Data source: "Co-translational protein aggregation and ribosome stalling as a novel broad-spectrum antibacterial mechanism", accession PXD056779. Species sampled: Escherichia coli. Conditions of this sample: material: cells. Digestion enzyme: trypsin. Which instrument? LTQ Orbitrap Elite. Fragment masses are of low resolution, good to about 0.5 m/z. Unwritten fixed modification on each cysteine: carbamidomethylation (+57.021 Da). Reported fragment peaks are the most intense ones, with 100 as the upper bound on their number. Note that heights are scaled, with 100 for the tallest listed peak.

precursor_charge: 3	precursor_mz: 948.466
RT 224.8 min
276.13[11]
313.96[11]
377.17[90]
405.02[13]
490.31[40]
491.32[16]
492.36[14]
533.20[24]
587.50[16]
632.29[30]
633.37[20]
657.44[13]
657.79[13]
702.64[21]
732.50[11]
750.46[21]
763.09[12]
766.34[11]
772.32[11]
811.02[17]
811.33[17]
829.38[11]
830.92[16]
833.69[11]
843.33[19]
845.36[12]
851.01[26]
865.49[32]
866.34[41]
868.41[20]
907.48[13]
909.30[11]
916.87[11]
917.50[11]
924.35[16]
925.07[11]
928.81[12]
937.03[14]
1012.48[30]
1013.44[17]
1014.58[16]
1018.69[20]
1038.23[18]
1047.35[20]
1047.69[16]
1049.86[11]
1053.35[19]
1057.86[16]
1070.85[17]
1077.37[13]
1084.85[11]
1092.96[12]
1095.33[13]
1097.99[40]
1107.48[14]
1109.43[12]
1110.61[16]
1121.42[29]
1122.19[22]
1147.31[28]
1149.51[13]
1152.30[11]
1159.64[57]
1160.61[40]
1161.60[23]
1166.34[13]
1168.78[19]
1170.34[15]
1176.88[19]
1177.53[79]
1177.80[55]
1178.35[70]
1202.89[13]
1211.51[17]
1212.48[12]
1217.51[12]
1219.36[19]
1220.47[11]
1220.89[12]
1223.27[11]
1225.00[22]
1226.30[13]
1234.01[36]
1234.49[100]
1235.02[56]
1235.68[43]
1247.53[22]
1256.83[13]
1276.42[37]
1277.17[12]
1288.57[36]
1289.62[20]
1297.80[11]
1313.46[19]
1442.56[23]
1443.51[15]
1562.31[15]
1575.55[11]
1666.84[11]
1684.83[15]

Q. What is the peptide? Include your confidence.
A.
* YLQQVNESFGFELEFFDFLLTEK - 0.99

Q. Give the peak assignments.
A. y2 at 276.13 | y3 at 377.17 | y4 at 490.31 | y6 at 750.46 | y7 at 865.49 | y8 at 1012.48 | y9 at 1159.64 | y10 at 1288.57 | y12 2+ at 766.34 | y14 2+ at 868.41 | b4 at 533.20 | b5 at 632.29 | b9 at 1109.43 | b11 2+ at 657.79 | b12 at 1442.56 | b14 at 1684.83 | b14 2+ at 843.33 | b15 2+ at 916.87 | b17 2+ at 1047.35 | b19 2+ at 1177.53 | b20 2+ at 1234.49 | b10-NH3 at 1149.51 | b15-H2O 2+ at 907.48 | b20-H2O 2+ at 1225.00 | y4 iso1 at 491.32 | y8 iso1 at 1013.44 | y9 iso1 at 1160.61 | y10 iso1 at 1289.62 | b12 iso1 at 1443.51

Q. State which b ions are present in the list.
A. b4, b5, b9, b11, b12, b14, b15, b17, b19 and b20.

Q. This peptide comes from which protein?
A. D-lactate dehydrogenase (ldhA, P52643), residues 15 to 37.